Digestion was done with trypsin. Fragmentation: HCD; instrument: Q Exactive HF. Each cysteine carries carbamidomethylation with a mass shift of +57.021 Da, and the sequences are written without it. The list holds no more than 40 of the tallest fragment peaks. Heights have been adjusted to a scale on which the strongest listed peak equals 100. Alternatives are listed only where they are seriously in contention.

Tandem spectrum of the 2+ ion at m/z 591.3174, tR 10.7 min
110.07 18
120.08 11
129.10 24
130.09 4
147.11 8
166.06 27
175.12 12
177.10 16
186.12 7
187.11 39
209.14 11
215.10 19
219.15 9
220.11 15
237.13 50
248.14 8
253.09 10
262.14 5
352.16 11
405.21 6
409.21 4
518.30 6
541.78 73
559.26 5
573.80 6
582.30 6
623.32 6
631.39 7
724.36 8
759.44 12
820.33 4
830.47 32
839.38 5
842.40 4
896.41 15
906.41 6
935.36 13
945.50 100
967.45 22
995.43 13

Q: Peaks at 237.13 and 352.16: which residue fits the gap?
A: A residue mass of 115.03, that of aspartate (D), matches the observed gap of 115.03.

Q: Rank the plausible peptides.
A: VHDAQLLTER, probability 99%

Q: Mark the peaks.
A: 110.07 immonium H | 175.12 y1 | 209.14 a2 | 237.13 b2 | 253.09 internal HD | 352.16 b3 | 405.21 y3 | 518.30 y4 | 541.78 y9 2+ | 759.44 y6 | 830.47 y7 | 945.50 y8
Apparently also in the isolation window: DVAGDTSGNFAK (2+, m/z 591.28): 147.11 y1 | 215.10 b2 | 623.32 y6 | 724.36 y7 | 896.41 y9 | 967.45 y10